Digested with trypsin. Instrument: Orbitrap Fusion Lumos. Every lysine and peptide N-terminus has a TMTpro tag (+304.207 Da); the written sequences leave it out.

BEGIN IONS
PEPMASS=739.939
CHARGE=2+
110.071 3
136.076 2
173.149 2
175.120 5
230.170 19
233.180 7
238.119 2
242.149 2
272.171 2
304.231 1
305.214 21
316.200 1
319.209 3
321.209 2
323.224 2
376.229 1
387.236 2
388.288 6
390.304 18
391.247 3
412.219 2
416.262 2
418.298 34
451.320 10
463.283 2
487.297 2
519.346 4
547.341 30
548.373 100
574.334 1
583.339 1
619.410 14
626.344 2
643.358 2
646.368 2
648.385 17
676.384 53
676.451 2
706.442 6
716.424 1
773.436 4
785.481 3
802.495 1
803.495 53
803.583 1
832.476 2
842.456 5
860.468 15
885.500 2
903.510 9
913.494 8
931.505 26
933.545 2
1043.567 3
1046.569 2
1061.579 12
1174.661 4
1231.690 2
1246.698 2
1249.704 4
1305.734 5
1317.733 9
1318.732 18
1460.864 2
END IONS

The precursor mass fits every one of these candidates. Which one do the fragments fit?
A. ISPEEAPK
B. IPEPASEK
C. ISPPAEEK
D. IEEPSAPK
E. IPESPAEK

IEEPSAPK, choice D. The b and y ions that match come to 7 for A, 3 for B, 3 for C, 12 for D and 3 for E.

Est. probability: 99%
Assignments:
- y1 +K, 451.320
- y2 +P, 548.373
- y3 +A, 619.410
- y4 +S, 706.442
- y5 +P, 803.495
- y7 +EE, 1061.579
- b1 +I, 418.298
- b2 +E, 547.341
- b3 +E, 676.384
- b4 +P, 773.436
- b5 +S, 860.468
- b6 +A, 931.505
- y5-H2O, 785.481
- y7-H2O, 1043.567
- b5-H2O, 842.456
- b6-H2O, 913.494
- a1, 390.304
- a2, 519.346
- a3, 648.385
- a5, 832.476
- a6, 903.510
- intact tag, 305.214